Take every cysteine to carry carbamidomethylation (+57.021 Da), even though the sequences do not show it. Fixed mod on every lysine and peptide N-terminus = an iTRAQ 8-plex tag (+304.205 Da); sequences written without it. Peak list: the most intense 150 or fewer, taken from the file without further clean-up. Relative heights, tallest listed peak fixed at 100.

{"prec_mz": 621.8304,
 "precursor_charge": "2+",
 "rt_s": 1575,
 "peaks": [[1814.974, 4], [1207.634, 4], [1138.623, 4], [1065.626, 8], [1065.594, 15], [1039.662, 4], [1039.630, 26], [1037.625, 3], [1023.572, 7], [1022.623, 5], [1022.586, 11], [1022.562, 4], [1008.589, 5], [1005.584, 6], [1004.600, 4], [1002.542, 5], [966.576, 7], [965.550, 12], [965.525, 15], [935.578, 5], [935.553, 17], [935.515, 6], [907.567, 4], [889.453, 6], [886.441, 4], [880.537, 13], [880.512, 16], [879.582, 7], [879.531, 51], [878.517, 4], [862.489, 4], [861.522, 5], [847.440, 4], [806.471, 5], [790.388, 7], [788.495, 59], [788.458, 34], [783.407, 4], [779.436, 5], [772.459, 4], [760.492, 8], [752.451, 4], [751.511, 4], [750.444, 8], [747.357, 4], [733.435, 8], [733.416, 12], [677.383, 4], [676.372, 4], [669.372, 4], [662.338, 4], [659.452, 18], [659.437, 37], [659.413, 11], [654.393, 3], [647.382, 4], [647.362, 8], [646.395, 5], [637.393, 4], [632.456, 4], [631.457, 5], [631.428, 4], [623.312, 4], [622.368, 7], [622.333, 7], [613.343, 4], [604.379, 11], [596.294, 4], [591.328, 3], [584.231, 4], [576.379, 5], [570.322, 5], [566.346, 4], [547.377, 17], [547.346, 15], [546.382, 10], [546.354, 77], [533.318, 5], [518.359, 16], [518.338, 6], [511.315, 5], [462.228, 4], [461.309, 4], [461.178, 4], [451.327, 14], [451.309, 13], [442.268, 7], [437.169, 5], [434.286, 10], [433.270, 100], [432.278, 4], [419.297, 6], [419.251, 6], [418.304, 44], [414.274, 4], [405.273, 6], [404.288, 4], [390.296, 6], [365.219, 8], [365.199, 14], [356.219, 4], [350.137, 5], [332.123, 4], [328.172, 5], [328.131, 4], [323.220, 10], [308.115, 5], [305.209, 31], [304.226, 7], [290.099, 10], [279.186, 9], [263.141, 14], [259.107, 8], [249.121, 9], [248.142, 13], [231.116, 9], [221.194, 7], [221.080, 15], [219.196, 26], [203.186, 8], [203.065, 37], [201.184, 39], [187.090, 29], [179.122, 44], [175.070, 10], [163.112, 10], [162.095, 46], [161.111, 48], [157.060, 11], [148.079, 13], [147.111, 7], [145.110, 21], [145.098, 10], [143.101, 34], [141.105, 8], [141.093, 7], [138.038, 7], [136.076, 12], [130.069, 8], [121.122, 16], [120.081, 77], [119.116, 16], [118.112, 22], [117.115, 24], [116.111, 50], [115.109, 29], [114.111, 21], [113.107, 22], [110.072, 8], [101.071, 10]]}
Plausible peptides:
  QLIEFSDS (high, 99%)
PTMs: only the fixed ones; Theoretical neutral mass: 1241.6446 Da; Precursor error: +1.3 ppm; Bond coverage: 6 of 7; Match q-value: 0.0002; Species: Arachis hypogaea
Assignments: b1 = 433.270, b2 = 546.354, b4 = 788.495, reporter = 116.111, b3 = 659.437, y2-H2O = 203.065, reporter = 115.109, reporter = 117.115, reporter = 118.112, reporter = 113.107, reporter = 114.111, b5 = 935.553, reporter = 119.116, a2 = 518.359, reporter = 121.122, y2 = 221.080, b6 = 1022.586, y3-H2O = 290.099, imm(Q) = 101.071, a4 = 760.492, a1 = 405.273, y3 = 308.115, internal-FSD = 350.137, y4-H2O = 437.169, a3 = 631.457, internal-FSD-H2O = 332.123, y5 = 584.231, internal-LIE = 356.219

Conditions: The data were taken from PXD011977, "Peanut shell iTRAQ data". The analysed material came from Arachis hypogaea. Experimental condition: run type: fraction series; material: shell; extract: high-pH reversed-phase peptide fraction; itraq channels: mixed treatment conditions. Protease used: trypsin. Instrument for these spectra: TripleTOF 5600.